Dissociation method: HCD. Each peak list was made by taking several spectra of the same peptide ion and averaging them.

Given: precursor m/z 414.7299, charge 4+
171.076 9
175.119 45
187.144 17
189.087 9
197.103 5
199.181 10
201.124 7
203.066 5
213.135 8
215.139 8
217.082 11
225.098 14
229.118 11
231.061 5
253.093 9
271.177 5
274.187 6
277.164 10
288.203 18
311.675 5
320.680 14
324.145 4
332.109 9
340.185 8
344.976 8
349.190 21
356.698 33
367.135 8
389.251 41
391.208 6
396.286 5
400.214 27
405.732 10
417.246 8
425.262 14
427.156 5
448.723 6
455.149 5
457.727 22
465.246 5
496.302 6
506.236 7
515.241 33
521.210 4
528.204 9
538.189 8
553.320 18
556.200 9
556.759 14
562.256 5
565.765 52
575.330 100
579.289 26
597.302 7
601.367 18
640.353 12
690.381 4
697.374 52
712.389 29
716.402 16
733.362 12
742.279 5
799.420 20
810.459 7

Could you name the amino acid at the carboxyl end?
The residue is arginine (R).

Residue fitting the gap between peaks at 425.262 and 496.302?
They sit 71.040 apart, and that matches alanine (A) (residue mass 71.037).

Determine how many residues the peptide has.
16 residues long.

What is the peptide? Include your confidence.
- IVHDNPGLLGSGAHLR: almost certain, 99%

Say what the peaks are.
{"175.119": "y(1) +R", "288.203": "y(2) +L", "425.262": "y(3) +H", "213.135": "y(3)(2+)", "496.302": "y(4) +A", "553.320": "y(5) +G", "277.164": "y(5)(2+)", "640.353": "y(6) +S", "320.680": "y(6)(2+)", "697.374": "y(7) +G", "349.190": "y(7)(2+)", "810.459": "y(8) +L", "405.732": "y(8)(2+)", "465.246": "b(4)", "579.289": "b(5) +N", "733.362": "b(7) +PG", "271.177": "y(2)-NH3", "311.675": "y(6)-H2O(2+)", "340.185": "y(7)-H2O(2+)", "562.256": "b(5)-NH3", "367.135": "internal HDN"}

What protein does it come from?
Glucokinase (glk, P0A6V8), residues 299 to 314.